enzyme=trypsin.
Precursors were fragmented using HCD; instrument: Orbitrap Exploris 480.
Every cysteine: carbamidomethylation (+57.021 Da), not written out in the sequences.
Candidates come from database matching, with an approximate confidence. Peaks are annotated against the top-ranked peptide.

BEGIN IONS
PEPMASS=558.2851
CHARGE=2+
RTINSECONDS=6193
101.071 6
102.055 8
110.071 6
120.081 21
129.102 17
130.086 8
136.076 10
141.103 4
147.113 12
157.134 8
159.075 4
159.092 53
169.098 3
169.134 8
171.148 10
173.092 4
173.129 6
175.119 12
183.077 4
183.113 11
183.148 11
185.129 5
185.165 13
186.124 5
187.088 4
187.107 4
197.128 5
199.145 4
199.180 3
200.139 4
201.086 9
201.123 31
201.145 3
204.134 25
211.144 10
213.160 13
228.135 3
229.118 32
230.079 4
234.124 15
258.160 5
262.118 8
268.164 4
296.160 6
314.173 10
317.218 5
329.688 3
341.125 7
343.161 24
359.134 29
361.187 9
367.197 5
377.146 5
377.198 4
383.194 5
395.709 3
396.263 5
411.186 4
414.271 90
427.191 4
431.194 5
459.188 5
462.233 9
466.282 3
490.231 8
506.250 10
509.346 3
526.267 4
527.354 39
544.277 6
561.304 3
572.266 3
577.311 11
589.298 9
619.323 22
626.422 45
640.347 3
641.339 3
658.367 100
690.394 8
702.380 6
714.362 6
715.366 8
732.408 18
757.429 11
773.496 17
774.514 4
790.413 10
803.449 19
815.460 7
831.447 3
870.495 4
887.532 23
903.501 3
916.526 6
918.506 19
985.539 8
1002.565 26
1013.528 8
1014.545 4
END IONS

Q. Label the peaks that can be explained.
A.
175.119 → y1
561.304 → y4
658.367 → y5
329.688 → y5^2
757.429 → y6
359.134 → b3
544.277 → y4-NH3
640.347 → y5-H2O
641.339 → y5-NH3
341.125 → b3-H2O
159.092 → immonium W

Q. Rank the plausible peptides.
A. {"GDWVPLWSR": 0.98}
Looks chimeric with: LDNFVLPIGK (2+), giving y1 147.113, y2 204.134, b2 229.118, y3 317.218, b3 343.161, y4 414.271, b4 490.231, y5 527.354, b5 589.298, y6 626.422, b6 702.380, y8 887.532, y9 1002.565